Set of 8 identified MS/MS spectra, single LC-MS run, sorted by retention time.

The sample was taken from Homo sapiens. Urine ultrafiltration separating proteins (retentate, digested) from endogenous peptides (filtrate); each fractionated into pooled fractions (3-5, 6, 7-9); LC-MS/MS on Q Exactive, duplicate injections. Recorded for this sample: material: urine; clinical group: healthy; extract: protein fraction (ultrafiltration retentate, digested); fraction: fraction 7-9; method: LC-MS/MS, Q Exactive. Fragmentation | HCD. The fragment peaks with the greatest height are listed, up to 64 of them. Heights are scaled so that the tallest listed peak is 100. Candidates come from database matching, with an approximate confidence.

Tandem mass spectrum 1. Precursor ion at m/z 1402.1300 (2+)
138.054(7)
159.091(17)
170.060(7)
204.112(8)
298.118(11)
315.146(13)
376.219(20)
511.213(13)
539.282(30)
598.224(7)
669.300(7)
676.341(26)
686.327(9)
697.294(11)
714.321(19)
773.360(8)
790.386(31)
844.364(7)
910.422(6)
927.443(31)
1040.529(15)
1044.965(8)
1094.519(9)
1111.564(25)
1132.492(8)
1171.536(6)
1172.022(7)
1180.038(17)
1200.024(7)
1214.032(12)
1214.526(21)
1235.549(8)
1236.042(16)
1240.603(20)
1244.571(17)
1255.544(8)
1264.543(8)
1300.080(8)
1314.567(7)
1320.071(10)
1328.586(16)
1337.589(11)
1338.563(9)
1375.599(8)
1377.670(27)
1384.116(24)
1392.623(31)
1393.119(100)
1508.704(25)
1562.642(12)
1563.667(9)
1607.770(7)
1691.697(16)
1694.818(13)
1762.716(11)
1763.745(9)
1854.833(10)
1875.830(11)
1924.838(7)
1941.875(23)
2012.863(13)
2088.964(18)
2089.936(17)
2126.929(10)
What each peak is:
ion	m/z
y(3)	376.22
y(4)	539.28
y(5)	676.34
y(6)	790.39
y(7)	927.44
y(8)	1040.53
y(9)	1111.56
y(10)	1240.60
y(11)	1377.67
y(12)	1508.70
y(13)	1607.77
y(14)	1694.82
y(15)	1854.83
y(16)	1941.88
y(17)	2088.96
y(17)^2	1044.97
y(18)^2	1094.52
y(20)^2	1180.04
y(21)^2	1244.57
b(2)	315.15
b(6)	714.32
b(13)	1562.64
b(14)	1691.70
b(15)	1762.72
b(16)	1875.83
b(17)	2012.86
b(18)	2126.93
b(19)^2	1132.49
b(20)^2	1214.03
b(21)^2	1264.54
b(22)^2	1328.59
y(6)-NH3	773.36
y(7)-NH3	910.42
y(16)-NH3	1924.84
y(20)-NH3^2	1171.54
y(21)-H2O^2	1235.55
y(21)-NH3^2	1236.04
y(22)-NH3^2	1300.08
b(2)-NH3	298.12
b(5)-NH3	598.22
b(6)-NH3	697.29
b(7)-NH3	844.36
b(21)-H2O^2	1255.54
b(22)-NH3^2	1320.07
a(6)	686.33
precursor-H2O^2	1392.62
precursor-NH3^2	1393.12
imm(W)	159.09
b(20)^2+i	1214.53
Shortlist:
1. WQEGNVFSC[+57.0215]SVMHEALHNHYTQK at M+1 - probable, 90%
PTMs: carbamidomethylation on C9; Calculated monoisotopic mass: 2801.2439 Da; Stretches of unproven order: W1-Q2, G4-N5

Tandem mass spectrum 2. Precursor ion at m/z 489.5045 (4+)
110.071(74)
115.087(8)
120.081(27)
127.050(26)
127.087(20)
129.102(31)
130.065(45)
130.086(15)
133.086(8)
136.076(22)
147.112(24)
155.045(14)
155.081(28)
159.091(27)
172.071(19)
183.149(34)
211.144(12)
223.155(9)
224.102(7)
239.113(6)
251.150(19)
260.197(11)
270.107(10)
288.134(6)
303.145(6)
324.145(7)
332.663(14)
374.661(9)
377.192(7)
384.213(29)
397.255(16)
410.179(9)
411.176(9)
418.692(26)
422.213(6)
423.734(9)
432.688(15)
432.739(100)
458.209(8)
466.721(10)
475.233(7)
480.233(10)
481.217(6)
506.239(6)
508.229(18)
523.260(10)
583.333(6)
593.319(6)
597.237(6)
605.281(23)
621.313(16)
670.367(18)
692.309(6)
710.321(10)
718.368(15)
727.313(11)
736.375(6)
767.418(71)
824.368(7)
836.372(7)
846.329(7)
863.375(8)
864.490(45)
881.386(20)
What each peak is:
ion	m/z
y(1)	147.11
y(2)	260.20
y(3)	397.26
y(4)	583.33
y(5)	670.37
y(6)	767.42
y(6)^2	384.21
y(7)^2	432.74
b(2)	172.07
b(4)	422.21
b(5)	523.26
b(7)	824.37
b(8)	881.39
y(1)-H2O	129.10
y(1)-NH3	130.09
y(7)-H2O^2	423.73
b(2)-NH3	155.05
b(5)-NH3	506.24
b(6)-NH3	692.31
b(8)-H2O	863.38
b(8)-NH3^2	432.69
int GP-CO	127.09
int GP	155.08
int PL-CO	183.15
int PL	211.14
int LH-CO	223.16
int HT	239.11
int LH	251.15
int DGP	270.11
int TW	288.13
int WH	324.15
int SWH	411.18
int PSWH	508.23
int PPSWH	605.28
int PSWHI	621.31
int PPSWHI	718.37
imm(H)	110.07
imm(W)	159.09
Shortlist:
1. GNLHTWDGPLPPSWHIK - confident, 99%
PTMs: none; Calculated monoisotopic mass: 1953.9850 Da; Stretches of unproven order: G1-N2, L3-H4, W6-D7, P9-L10

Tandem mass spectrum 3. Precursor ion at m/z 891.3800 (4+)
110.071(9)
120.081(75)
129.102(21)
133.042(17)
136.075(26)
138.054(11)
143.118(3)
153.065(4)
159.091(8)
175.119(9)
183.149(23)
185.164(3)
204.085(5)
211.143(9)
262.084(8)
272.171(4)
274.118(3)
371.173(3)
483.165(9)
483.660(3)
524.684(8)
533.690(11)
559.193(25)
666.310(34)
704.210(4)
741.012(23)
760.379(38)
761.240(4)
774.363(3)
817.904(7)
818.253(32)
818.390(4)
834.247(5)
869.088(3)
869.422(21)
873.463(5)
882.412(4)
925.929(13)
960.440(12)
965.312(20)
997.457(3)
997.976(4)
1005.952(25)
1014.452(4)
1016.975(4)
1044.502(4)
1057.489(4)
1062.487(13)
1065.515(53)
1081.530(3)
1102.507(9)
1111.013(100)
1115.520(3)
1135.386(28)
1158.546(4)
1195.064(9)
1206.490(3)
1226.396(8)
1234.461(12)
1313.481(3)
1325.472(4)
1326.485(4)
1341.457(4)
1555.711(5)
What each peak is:
ion	m/z
y(1)	175.12
y(2)	272.17
y(5)	666.31
y(12)^2	760.38
y(14)^2	882.41
y(15)^2	925.93
y(16)^2	1005.95
y(17)^2	1062.49
y(18)^2	1111.01
y(18)^3	741.01
y(18)-NH3^2	1102.51
b(5)-NH3	704.21
b(7)-NH3	818.25
b(8)-NH3	965.31
b(8)-NH3^2	483.17
b(9)-NH3^2	533.69
b(10)-NH3	1226.40
b(11)-NH3	1325.47
a(1)	133.04
int PL-CO	183.15
int PL	211.14
int TC[+57.0215]	262.08
int LC[+57.0215]	274.12
int PLC[+57.0215]	371.17
int WDC[+57.0215]P	559.19
imm(H)	110.07
imm(F)	120.08
imm(W)	159.09
b(11)-NH3+i	1326.49
Shortlist:
1. C[+57.0215]RC[+57.0215]EDGGFTC[+57.0215]VPLC[+57.0215]SEDVRLPSWDC[+57.0215]PHPR - probable, 90%
PTMs: carbamidomethylation on C1, carbamidomethylation on C3, carbamidomethylation on C10, carbamidomethylation on C14 and carbamidomethylation on C25; Calculated monoisotopic mass: 3561.5105 Da; Stretches of unproven order: C1-V11, E16-D17, V18-D24, C25-H27

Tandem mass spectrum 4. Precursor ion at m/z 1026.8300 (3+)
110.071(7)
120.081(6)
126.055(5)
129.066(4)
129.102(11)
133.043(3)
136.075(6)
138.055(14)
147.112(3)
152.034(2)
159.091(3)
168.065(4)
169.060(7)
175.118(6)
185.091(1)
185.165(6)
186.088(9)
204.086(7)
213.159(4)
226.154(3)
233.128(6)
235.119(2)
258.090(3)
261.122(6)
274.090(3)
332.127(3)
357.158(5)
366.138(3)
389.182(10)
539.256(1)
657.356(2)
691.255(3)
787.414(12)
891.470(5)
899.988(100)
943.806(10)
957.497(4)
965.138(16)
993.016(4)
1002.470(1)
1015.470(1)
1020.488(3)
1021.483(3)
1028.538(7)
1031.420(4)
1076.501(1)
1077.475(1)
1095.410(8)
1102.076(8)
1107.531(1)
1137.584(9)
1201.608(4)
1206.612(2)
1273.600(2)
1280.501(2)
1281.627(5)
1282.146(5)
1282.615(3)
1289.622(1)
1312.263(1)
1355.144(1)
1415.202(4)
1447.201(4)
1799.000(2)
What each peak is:
ion	m/z
y(1)	175.12
y(10)^2	657.36
y(12)^2	787.41
y(14)	1799.00
y(14)^2	899.99
y(15)^2	957.50
y(16)^2	993.02
y(17)^2	1028.54
y(18)^2	1102.08
y(19)^2	1137.58
y(20)^2	1201.61
y(21)^2	1281.63
y(22)^2	1355.14
y(24)^2	1447.20
y(24)^3	965.14
b(2)	186.09
b(12)	1280.50
y(14)-NH3^2	891.47
y(24)-CH4SO^2	1415.20
b(2)-NH3	169.06
int PS	185.09
int PK	226.15
int PY-CO	233.13
int PY	261.12
int PSM[+15.9949]	332.13
int PSM[+15.9949]C[+57.0215]QA	691.26
imm(F)	120.08
imm(C(cam))	133.04
imm(Y)	136.08
imm(W)	159.09
Shortlist:
1. GQPSM[+15.9949]C[+57.0215]QAFAADPKPYWNQALQELRR - confident, 99%
PTMs: oxidation on M5 and carbamidomethylation on C6; Calculated monoisotopic mass: 3077.4600 Da; Stretches of unproven order: G1-Q2, P3-S4, P13-K14, P15-Y16, W17-R25

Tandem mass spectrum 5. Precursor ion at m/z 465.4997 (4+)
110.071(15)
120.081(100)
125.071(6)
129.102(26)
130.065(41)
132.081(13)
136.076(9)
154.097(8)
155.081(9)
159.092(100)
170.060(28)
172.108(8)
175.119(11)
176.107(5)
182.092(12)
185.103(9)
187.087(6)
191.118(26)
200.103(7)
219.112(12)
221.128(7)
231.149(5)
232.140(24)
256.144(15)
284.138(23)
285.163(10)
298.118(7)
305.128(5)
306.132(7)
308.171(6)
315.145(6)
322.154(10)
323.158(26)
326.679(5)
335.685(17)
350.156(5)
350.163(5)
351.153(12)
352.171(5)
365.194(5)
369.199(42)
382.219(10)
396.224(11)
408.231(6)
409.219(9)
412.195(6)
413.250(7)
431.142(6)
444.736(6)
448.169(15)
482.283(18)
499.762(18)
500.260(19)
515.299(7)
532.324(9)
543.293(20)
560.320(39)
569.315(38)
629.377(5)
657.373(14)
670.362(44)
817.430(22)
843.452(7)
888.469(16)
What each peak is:
ion	m/z
y(1)	175.12
y(2)	232.14
y(3)	369.20
y(3)^2	185.10
y(4)	482.28
y(5)	569.32
y(5)^2	285.16
y(6)	670.36
y(6)^2	335.69
y(7)	817.43
y(7)^2	409.22
y(8)	888.47
y(8)^2	444.74
b(4)	413.25
b(5)	560.32
b(6)	657.37
b(7)	843.45
y(3)-NH3	352.17
y(6)-H2O^2	326.68
y(9)-H2O^2	499.76
b(4)-NH3	396.22
a(5)	532.32
a(6)	629.38
int QA-CO	172.11
int AF-CO	191.12
int QA	200.10
int AF	219.11
int PW-CO	256.14
int PW	284.14
int IHG	308.17
int WQ	315.15
int PWQ	412.20
imm(H)	110.07
imm(F)	120.08
imm(W)	159.09
y(9)-H2O^2+i	500.26
Shortlist:
1. KLGNFPWQAFTSIHGR - confident, 99%
PTMs: none; Calculated monoisotopic mass: 1857.9638 Da; Stretches of unproven order: K1-N4

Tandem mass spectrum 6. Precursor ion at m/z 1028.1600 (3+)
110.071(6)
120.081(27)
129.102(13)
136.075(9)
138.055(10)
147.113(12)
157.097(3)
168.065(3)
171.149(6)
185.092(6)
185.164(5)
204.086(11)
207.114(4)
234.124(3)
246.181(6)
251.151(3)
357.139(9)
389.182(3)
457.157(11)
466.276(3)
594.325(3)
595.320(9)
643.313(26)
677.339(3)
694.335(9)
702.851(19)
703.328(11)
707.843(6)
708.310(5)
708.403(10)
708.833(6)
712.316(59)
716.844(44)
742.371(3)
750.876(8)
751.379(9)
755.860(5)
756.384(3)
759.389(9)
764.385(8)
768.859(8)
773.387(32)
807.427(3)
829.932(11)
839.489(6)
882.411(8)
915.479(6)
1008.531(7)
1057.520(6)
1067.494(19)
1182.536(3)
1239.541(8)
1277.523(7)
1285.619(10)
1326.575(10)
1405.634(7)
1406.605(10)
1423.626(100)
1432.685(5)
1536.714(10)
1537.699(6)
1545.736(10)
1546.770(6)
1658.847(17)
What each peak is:
ion	m/z
y(1)	147.11
y(2)	246.18
y(5)	594.33
y(7)	882.41
y(9)	1067.49
y(11)	1239.54
y(12)	1326.58
y(13)	1423.63
y(13)^2	712.32
y(14)	1536.71
y(14)^2	768.86
b(4)	466.28
b(5)	595.32
b(6)	708.40
b(9)	1057.52
b(11)	1285.62
b(11)^2	643.31
b(12)	1432.69
b(12)^2	716.84
b(13)^2	773.39
b(14)	1658.85
b(14)^2	829.93
y(1)-H2O	129.10
y(13)-NH3	1406.61
b(12)-H2O^2	707.84
b(13)-H2O^2	764.39
int PS-CO	157.10
int PS	185.09
int HL	251.15
int PSGD	357.14
imm(H)	110.07
imm(F)	120.08
Shortlist:
1. SKHLEISFDNNFLIPSGDGQC[+57.0215]QNSFVK at M+1 - probable, 90%
PTMs: carbamidomethylation on C21; Calculated monoisotopic mass: 3080.4662 Da; Stretches of unproven order: S1-L4, S7-D9, G17-D18, G19-Q20, C21-Q22, N23-F25

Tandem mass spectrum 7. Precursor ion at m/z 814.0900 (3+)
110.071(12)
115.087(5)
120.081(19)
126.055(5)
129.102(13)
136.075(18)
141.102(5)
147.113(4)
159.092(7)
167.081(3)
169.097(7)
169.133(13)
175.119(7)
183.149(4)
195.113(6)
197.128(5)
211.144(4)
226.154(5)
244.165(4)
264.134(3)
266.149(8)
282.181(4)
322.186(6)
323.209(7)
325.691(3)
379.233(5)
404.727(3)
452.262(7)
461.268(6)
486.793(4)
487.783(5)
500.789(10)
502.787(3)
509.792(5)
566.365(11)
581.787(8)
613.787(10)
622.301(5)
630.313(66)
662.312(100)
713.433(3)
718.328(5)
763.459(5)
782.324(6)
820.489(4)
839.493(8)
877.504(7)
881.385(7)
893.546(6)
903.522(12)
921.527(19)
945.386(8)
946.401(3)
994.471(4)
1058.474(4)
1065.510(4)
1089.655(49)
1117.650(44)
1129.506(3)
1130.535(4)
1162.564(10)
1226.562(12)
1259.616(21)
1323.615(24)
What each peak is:
ion	m/z
y(1)	175.12
y(5)	622.30
y(6)	782.32
y(7)	945.39
y(8)	1058.47
y(9)	1129.51
y(10)	1226.56
y(10)^2	613.79
y(11)	1323.62
y(11)^2	662.31
b(5)^2	325.69
b(6)	763.46
b(8)	921.53
b(8)^2	461.27
b(9)^2	509.79
b(10)	1117.65
y(6)-CH4SO	718.33
y(8)-CH4SO	994.47
y(9)-CH4SO	1065.51
y(10)-CH4SO	1162.56
y(10)-CH4SO^2	581.79
y(11)-CH4SO	1259.62
y(11)-CH4SO^2	630.31
b(8)-H2O	903.52
b(8)-H2O^2	452.26
b(9)-H2O^2	500.79
a(10)	1089.66
int PA-CO	141.10
int PA	169.10
int PV-CO	169.13
int LP-CO	183.15
int PP	195.11
int PV	197.13
int LP	211.14
int PPA	266.15
int PAL	282.18
int PPAL	379.23
imm(Y)	136.08
imm(W)	159.09
Shortlist:
1. WRLPPLGTPVPPALYC[+57.0215]QATM[+15.9949]R - confident, 99%
PTMs: carbamidomethylation on C16 and oxidation on M20; Calculated monoisotopic mass: 2439.2555 Da; Stretches of unproven order: W1-P5, G7-T8, Q17-M20

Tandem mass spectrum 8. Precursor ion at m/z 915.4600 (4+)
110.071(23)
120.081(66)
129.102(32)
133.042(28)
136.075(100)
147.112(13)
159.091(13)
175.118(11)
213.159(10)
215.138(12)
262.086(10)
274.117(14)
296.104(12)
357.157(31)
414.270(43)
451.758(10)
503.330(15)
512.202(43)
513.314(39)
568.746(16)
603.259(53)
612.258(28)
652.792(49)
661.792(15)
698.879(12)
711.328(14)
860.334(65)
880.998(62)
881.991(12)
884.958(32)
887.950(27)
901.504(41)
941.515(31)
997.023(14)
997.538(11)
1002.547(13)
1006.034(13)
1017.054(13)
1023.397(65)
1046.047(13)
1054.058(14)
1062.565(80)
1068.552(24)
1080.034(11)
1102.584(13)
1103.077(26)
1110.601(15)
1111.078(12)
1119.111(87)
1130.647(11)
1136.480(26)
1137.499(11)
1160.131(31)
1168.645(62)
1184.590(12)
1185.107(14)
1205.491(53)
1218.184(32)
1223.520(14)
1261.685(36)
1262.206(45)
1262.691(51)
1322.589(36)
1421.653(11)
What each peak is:
ion	m/z
y(1)	147.11
y(4)	503.33
y(8)	901.50
y(9)	1002.55
y(10)	1130.65
y(12)^2	698.88
y(15)^2	884.96
y(16)^2	941.52
y(18)^2	1062.57
y(19)^2	1119.11
y(20)^2	1168.65
y(21)^2	1218.18
y(22)^2	1261.69
b(7)	860.33
b(8)	1023.40
b(8)^2	512.20
b(9)	1136.48
b(9)^2	568.75
b(10)	1223.52
b(10)^2	612.26
b(11)	1322.59
b(11)^2	661.79
b(12)	1421.65
b(12)^2	711.33
y(1)-H2O	129.10
y(17)-NH3^2	997.02
y(18)-NH3^2	1054.06
y(19)-NH3^2	1110.60
y(20)-NH3^2	1160.13
b(10)-H2O	1205.49
b(10)-H2O^2	603.26
b(11)-H2O^2	652.79
int VL	213.16
imm(H)	110.07
imm(C(cam))	133.04
imm(Y)	136.08
Shortlist:
1. RMPC[+57.0215]AEDYLSVVLNQLC[+57.0215]VLHEKTPVSDRVTK at M+1 - probable, 90%
PTMs: carbamidomethylation on C4 and carbamidomethylation on C17; Calculated monoisotopic mass: 3656.8477 Da; Stretches of unproven order: R1-D7, N14-Q15, C17-L19, H20-E21, P24-D27, R28-T30